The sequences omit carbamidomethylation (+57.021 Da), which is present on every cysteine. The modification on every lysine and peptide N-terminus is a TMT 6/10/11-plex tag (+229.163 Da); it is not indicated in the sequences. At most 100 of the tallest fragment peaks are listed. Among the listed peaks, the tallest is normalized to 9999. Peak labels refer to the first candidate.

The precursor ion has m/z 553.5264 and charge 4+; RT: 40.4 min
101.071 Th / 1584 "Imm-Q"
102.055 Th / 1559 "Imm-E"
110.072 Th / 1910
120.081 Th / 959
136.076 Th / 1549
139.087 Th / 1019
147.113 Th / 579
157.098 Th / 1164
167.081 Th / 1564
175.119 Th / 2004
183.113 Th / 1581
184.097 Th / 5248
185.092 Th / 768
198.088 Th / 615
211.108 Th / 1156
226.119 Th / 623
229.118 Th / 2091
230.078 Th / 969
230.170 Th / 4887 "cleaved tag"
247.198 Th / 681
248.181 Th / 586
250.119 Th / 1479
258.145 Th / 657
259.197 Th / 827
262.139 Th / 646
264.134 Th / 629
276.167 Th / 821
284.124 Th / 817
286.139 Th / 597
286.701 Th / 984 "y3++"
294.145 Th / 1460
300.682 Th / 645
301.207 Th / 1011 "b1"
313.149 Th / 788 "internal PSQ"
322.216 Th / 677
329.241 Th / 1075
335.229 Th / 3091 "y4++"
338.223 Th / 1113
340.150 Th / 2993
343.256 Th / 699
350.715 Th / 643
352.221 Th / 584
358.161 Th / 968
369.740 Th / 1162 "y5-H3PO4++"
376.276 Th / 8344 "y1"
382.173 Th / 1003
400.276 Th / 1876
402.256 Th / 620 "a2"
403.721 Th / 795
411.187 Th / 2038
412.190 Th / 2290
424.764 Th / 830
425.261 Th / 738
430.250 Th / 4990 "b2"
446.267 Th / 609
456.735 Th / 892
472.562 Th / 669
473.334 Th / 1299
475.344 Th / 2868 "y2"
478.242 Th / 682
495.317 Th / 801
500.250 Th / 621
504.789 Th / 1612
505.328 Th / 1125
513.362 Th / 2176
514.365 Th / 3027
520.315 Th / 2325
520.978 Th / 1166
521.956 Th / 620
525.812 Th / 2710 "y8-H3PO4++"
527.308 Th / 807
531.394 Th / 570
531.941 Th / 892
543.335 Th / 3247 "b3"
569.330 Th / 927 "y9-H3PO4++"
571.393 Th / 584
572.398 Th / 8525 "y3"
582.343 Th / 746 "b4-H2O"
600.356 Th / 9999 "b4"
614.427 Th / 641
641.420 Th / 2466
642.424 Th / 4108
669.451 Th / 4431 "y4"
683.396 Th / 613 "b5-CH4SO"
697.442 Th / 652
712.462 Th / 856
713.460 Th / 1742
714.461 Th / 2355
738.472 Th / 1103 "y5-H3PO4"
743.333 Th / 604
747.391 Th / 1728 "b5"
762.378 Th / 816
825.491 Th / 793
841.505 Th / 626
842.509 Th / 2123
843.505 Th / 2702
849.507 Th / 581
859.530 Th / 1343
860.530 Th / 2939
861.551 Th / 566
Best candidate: AELGM(+15.99)NDSPSQS(+79.97)PPVK [strong, 90%]; AELGM(+15.99)NDS(+79.97)PSQSPPVK [very weak, 5%]
The doubt is over which residue is modified.
Modifications: oxidation on M5 and phosphorylation on S12
Calculated mass: 2210.0696 Da
Mass error: +3.1 ppm
Explained intensity: 40%
Stretches of unproven order: N6-S12

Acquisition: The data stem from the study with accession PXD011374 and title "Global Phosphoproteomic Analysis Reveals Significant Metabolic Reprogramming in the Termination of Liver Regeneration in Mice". The sample analysed here came from Mus musculus. Experimental condition: material: liver; extract: phosphopeptides (IMAC enrichment). The peptides come from proteins digested with trypsin. These are HCD spectra acquired on Q Exactive Plus.